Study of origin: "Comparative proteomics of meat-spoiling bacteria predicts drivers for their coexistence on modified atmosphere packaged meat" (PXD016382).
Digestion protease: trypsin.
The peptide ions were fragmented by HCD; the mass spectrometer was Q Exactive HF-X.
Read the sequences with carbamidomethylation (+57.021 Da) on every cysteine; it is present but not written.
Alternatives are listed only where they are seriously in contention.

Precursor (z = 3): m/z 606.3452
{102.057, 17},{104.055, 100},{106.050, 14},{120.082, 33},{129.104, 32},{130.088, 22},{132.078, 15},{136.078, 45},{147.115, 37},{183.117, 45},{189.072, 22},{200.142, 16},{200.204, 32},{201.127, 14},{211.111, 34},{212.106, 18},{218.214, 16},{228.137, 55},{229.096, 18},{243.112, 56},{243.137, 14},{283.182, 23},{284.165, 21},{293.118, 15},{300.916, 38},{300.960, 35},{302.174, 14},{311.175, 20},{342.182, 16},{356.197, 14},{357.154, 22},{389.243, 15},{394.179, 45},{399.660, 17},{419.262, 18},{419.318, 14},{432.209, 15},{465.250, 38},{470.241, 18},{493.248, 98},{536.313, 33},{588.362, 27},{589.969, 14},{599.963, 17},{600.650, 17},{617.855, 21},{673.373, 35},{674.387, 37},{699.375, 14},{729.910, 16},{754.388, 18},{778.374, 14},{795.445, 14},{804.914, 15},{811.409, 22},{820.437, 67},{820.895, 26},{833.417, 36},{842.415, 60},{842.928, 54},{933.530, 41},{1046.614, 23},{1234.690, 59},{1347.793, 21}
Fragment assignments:
820.437  y6
1234.690  y10
228.137  b2
933.530  y7
147.115  y1
674.387  y11²⁺
673.373  y5
211.111  b2-NH3
120.082  immonium F
536.313  y4
129.104  y1-H2O
1046.614  y8
357.154  int NNQ
130.088  y1-NH3
284.165  int IST-H2O
617.855  y10²⁺
1347.793  y11
754.388  b7-NH3
470.241  b4
102.057  immonium E
342.182  b3
729.910  y12-NH3²⁺
200.142  a2
389.243  y3
432.209  int FHF
356.197  int NQI
302.174  int IST
795.445  y13²⁺
First choice: LNNQISTLLFHFLEK (99%)
Mods: none; Elemental formula: C85H133N21O23; Calculated monoisotopic mass: 1815.9883 Da; Matched intensity: 41%; Taxon: Brochothrix thermosphacta; Precursor neutral mass: 1816.014 Da; Stretches of unproven order: L1-N2, S6-T7, L13-E14